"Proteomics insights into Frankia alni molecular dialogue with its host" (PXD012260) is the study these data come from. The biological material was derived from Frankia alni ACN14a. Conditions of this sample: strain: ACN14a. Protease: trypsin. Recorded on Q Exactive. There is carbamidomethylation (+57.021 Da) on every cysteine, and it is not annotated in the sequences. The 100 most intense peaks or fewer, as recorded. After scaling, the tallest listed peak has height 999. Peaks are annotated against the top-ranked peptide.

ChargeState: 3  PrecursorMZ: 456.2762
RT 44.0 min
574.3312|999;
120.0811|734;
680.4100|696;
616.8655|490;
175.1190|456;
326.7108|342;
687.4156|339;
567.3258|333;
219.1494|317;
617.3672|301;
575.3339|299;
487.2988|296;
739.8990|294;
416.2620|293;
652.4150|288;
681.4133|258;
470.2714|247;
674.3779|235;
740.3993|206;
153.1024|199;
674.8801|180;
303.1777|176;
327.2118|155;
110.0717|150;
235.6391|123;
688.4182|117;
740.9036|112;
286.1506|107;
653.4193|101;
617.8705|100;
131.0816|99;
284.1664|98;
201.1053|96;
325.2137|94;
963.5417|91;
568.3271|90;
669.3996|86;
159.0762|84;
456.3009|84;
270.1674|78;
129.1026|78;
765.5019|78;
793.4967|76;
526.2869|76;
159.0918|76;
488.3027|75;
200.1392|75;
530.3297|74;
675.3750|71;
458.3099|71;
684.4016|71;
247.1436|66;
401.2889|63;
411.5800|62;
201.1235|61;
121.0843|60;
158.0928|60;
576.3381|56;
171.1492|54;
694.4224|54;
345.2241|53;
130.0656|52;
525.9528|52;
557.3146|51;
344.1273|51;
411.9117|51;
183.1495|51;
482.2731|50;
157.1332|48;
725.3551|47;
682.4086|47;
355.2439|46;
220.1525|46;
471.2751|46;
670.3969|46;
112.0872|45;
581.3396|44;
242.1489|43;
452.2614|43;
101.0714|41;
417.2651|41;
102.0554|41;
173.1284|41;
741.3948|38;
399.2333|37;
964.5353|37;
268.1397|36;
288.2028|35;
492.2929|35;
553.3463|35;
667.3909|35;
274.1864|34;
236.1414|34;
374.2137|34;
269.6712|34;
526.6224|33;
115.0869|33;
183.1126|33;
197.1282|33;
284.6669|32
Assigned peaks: 175.1190: y1 +R, 303.1777: y2 +Q, 416.2620: y3 +L, 487.2988: y4 +A, 574.3312: y5 +S, 687.4156: y6 +L, 355.2439: b3 +VVR, 470.2714: b4 +D, 235.6391: b4^2, 567.3258: b5 +P, 284.1664: b5^2, 680.4100: b6 +L, 793.4967: b7 +L, 158.0928: y1-NH3, 286.1506: y2-NH3, 399.2333: y3-NH3, 669.3996: y6-H2O, 452.2614: b4-H2O, 171.1492: a2, 652.4150: a6, 765.5019: a7, 131.0816: internal SA-CO, 159.0762: internal SA, 173.1284: internal LS-CO, 183.1126: internal LS-H2O, 201.1235: internal LS, 242.1489: internal LQ, 482.2731: internal RDPL, 101.0714: immonium Q, 112.0872: immonium R-NH3, 236.1414: b4^2 13C, 284.6669: b5^2 13C, 417.2651: y3 13C, 471.2751: b4 13C, 488.3027: y4 13C, 568.3271: b5 13C, 575.3339: y5 13C, 576.3381: y5 13C2, 653.4193: a6 13C, 670.3969: y6-H2O 13C, 681.4133: b6 13C, 688.4182: y6 13C
Best hit: VVRDPLLSALQR, 0.99
Modifications: none; Theoretical neutral mass: 1365.8092 Da; Precursor mass error: -1.8 ppm; Bond coverage: 9 of 11; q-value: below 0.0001; Protein: Sulfotransferase (FRAAL3803, Q0RJ67); Position in protein: 251-262; Organism: Frankia alni; Stretches of unproven order: V1-R3